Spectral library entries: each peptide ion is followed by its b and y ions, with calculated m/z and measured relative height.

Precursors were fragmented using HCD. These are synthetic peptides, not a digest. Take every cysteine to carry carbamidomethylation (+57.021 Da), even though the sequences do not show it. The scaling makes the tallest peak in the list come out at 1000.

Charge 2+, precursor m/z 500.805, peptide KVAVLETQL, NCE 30
132.10   1000 (y1+)
228.17   107 (b2+)
256.18   17 (b5++)
260.16   395 (y2+)
299.21   218 (b3+)
320.71   100 (b6++)
361.21   386 (y3+)
371.23   261 (b7++)
398.28   775 (b4+)
435.26   27 (b8++)
490.25   69 (y4+)
511.36   747 (b5+)
603.33   83 (y5+)
640.40   967 (b6+)
702.40   13 (y6+)
741.45   393 (b7+)
869.51   445 (b8+)

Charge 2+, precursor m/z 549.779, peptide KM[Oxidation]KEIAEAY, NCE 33
182.08   1000 (y1+)
253.12   473 (y2+)
276.14   50 (b2+)
359.20   91 (b6++)
404.23   46 (b3+)
423.72   144 (b7++)
459.24   266 (b8++)
533.28   39 (b4+)
646.36   113 (b5+)
717.40   143 (b6+)
823.42   43 (y7+)
846.44   235 (b7+)
917.48   129 (b8+)
970.46   40 (y8+)

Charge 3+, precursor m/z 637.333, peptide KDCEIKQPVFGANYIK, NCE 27
147.11   154 (y1+)
244.13   45 (b2+)
260.20   41 (y2+)
387.69   19 (b6++)
404.16   15 (b3+)
406.72   26 (y7++)
423.26   20 (y3+)
451.72   330 (b7++)
456.25   17 (y8++)
500.25   96 (b8++)
504.78   669 (y9++)
533.20   74 (b4+)
537.30   31 (y4+)
549.78   327 (b9++)
568.81   33 (y10++)
608.34   45 (y5+)
623.32   101 (b10++)
632.86   40 (y11++)
646.29   342 (b5+)
651.83   17 (b11++)
665.36   324 (y6+)
687.35   16 (b12++)
689.40   29 (y12++)
744.37   107 (b13++)
753.92   18 (y13++)
774.38   521 (b6+)
812.43   1000 (y7+)
825.90   181 (b14++)
833.93   113 (y14++)
882.44   67 (b15++)
891.45   231 (y15++)
902.44   259 (b7+)
911.50   129 (y8+)
1008.55   776 (y9+)
1098.56   13 (b9+)
1136.61   25 (y10+)
1264.70   13 (y11+)

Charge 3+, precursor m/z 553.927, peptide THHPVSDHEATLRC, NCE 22
179.05   41 (y1+)
239.11   535 (b2+)
376.17   242 (b3+)
443.71   78 (y7++)
448.23   18 (y3+)
456.21   84 (b8++)
520.73   130 (b9++)
544.74   52 (y9++)
549.28   56 (y4+)
556.25   55 (b10++)
606.77   20 (b11++)
620.32   101 (y5+)
642.80   597 (y11++)
711.33   1000 (y12++)
741.37   19 (b13++)
749.36   69 (y6+)
774.35   25 (b7+)

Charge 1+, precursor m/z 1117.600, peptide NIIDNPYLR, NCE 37
175.12   429 (y1+)
228.13   324 (b2+)
288.20   82 (y2+)
341.22   73 (b3+)
456.25   75 (b4+)
548.32   266 (y4+)
570.29   50 (b5+)
662.36   1000 (y5+)
667.34   33 (b6+)
777.39   40 (y6+)

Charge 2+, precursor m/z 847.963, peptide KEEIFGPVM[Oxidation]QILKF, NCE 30
166.09   54 (y1+)
258.14   260 (b2+)
294.18   1000 (y2+)
387.19   338 (b3+)
407.27   337 (y3+)
450.74   57 (b8++)
500.27   495 (b4+)
520.35   83 (y4+)
524.26   123 (b9++)
588.29   260 (b10++)
598.33   32 (y10++)
644.83   142 (b11++)
647.34   486 (b5+)
701.38   43 (b12++)
704.36   226 (b6+)
765.42   60 (b13++)
795.44   104 (y6+)
900.48   251 (b8+)
991.56   206 (y8+)
1047.52   122 (b9+)
1048.59   520 (y9+)
1175.58   184 (b10+)
1195.65   401 (y10+)
1288.66   190 (b11+)
1308.74   86 (y11+)
1401.74   112 (b12+)
1437.78   28 (y12+)

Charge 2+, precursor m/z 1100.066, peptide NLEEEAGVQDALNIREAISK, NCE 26
228.13   358 (b2+)
234.14   547 (y2+)
347.23   228 (y3+)
357.18   263 (b3+)
418.27   206 (y4+)
486.22   347 (b4+)
547.31   78 (y5+)
615.26   343 (b5+)
686.30   351 (b6+)
703.41   438 (y6+)
743.32   245 (b7+)
757.42   57 (y14++)
792.94   214 (y15++)
816.49   237 (y7+)
842.39   471 (b8+)
857.46   204 (y16++)
921.98   460 (y17++)
926.96   193 (b17++)
930.54   545 (y8+)
970.45   157 (b9+)
983.50   251 (b18++)
986.50   480 (y18++)
1043.04   74 (y19++)
1085.47   378 (b10+)
1114.66   1000 (y10+)
1229.68   369 (y11+)
1357.74   605 (y12+)
1496.72   68 (b14+)
1513.83   431 (y14+)
1584.87   243 (y15+)

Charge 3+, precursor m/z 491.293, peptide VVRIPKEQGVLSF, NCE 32
166.09   1000 (y1+)
199.14   61 (b2+)
234.67   2 (b4++)
253.12   438 (y2+)
283.19   6 (b5++)
347.24   8 (b6++)
355.25   178 (b3+)
366.20   8 (y3+)
411.76   29 (b7++)
468.33   253 (b4+)
475.79   42 (b8++)
504.30   78 (b9++)
553.84   116 (b10++)
565.38   33 (b5+)
610.38   65 (b11++)
637.37   3 (y11++)
653.90   43 (b12++)
693.48   47 (b6+)
822.52   30 (b7+)
950.58   19 (b8+)
1007.60   15 (b9+)
1106.67   6 (b10+)

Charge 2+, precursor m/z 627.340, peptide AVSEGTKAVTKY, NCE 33
171.11   725 (b2+)
182.08   136 (y1+)
258.14   200 (b3+)
310.18   350 (y2+)
387.19   38 (b4+)
411.22   214 (y3+)
434.25   66 (y8++)
444.21   16 (b5+)
498.77   79 (y9++)
510.29   78 (y4+)
536.80   15 (b11++)
542.29   858 (y10++)
545.26   59 (b6+)
581.33   127 (y5+)
591.82   184 (y11++)
673.35   496 (b7+)
709.42   120 (y6+)
744.39   189 (b8+)
810.47   91 (y7+)
843.46   268 (b9+)
867.49   406 (y8+)
944.50   185 (b10+)
996.54   160 (y9+)
1072.60   41 (b11+)
1083.57   1000 (y10+)

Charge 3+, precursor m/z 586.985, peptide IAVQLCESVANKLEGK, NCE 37
147.11   647 (y1+)
185.13   1000 (b2+)
204.13   302 (y2+)
284.20   177 (b3+)
333.18   112 (y3+)
446.26   164 (y4+)
617.81   106 (y11++)
674.35   127 (y12++)
688.40   144 (y6+)
759.44   310 (y7+)
858.50   116 (y8+)
945.54   282 (y9+)
1074.58   294 (y10+)
1234.61   252 (y11+)

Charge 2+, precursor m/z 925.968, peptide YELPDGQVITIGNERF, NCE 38
166.09   13 (y1+)
293.11   1000 (b2+)
322.19   191 (y2+)
406.20   39 (b3+)
451.23   64 (y3+)
565.27   65 (y4+)
622.29   402 (y5+)
723.37   17 (y13++)
735.38   188 (y6+)
836.43   530 (y7+)
949.51   486 (y8+)
1048.58   270 (y9+)
1176.64   51 (y10+)
1233.66   285 (y11+)
1348.69   128 (y12+)
1445.74   353 (y13+)
1558.82   24 (y14+)

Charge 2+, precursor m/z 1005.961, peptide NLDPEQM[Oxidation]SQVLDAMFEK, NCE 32
147.11   94 (y1+)
228.13   433 (b2+)
276.16   93 (y2+)
343.16   200 (b3+)
423.22   308 (y3+)
554.26   202 (y4+)
625.30   366 (y5+)
740.33   354 (y6+)
834.88   1000 (y14++)
844.35   56 (b7+)
853.41   489 (y7+)
892.40   59 (y15++)
931.38   59 (b8+)
952.48   286 (y8+)
1080.54   62 (y9+)
1167.57   403 (y10+)
1314.61   181 (y11+)
1668.76   159 (y14+)